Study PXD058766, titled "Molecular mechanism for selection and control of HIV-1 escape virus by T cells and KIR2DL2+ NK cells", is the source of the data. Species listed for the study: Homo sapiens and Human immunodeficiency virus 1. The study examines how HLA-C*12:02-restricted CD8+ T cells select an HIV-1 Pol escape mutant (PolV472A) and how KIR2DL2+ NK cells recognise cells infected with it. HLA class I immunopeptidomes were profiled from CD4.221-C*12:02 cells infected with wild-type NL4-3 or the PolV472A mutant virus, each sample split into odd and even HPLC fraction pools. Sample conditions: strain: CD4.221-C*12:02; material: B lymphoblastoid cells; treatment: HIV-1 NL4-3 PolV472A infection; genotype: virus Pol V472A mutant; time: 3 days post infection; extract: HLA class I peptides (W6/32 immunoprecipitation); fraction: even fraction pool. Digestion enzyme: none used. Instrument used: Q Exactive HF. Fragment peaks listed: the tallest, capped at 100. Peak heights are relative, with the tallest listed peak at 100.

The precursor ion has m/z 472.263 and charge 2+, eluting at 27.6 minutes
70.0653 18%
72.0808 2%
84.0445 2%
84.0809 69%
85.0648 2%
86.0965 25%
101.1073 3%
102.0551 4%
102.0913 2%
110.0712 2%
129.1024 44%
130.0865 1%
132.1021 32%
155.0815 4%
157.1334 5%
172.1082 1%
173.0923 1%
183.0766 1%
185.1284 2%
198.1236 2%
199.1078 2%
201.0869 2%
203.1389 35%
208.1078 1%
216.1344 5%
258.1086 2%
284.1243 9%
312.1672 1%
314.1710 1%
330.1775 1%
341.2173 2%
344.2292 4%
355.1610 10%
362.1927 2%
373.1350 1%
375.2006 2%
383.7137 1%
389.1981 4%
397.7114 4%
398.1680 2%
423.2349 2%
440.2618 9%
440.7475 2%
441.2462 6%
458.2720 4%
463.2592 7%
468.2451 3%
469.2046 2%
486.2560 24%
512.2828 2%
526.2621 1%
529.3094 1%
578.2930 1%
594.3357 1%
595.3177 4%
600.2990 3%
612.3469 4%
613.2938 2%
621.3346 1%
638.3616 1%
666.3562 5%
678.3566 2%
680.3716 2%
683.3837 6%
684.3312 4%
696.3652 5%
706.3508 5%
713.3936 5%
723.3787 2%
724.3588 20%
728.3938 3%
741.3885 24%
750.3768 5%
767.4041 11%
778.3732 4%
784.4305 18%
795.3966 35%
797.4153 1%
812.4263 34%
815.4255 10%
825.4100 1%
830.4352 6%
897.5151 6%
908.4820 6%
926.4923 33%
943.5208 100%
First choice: KSKNPGEAL
Match probability: 0.99
Modified residues: none | Chemical formula: C40H70N12O14 | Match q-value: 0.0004 | From protein: Phosphatidylinositol 4,5-bisphosphate 3-kinase catalytic subunit delta isoform (PIK3CD, O00329) | Residues: 860-868 | Neutral mass: 942.511 Da | Residues whose order the peaks leave open: P5-G6
Interpreted peaks: 70.0653 [P immonium], 84.0445 [E-18 immonium], 84.0809 [K-17 immonium], 86.0965 [L/I immonium], 101.1073 [a1], 102.0551 [E immonium], 132.1021 [y1], 155.0815 [int PG], 173.0923 [int EA-28], 183.0766 [int EA-18], 185.1284 [y2-18], 198.1236 [b2-18], 199.1078 [b2-17], 201.0869 [int EA], 203.1389 [y2], 216.1344 [b2], 258.1086 [int GEA], 284.1243 [int PGE], 312.1672 [int SKN-18], 314.1710 [y3-18], 330.1775 [int SKN], 344.2292 [b3], 355.1610 [int PGEA], 362.1927 [b7-18(2+)], 397.7114 [b8-18(2+)], 398.1680 [int NPGE], 440.2618 [b4-18], 441.2462 [b4-17], 458.2720 [b4], 463.2592 [precursor-18(2+)], 468.2451 [y5-18], 486.2560 [y5], 594.3357 [b6-18], 595.3177 [b6-17], 600.2990 [y6], 612.3469 [b6], 713.3936 [a7], 723.3787 [b7-18], 724.3588 [b7-17], 728.3938 [y7], 741.3885 [b7], 784.4305 [a8], 795.3966 [b8-17], 797.4153 [y8-18], 812.4263 [b8], 815.4255 [y8], 943.5208 [precursor]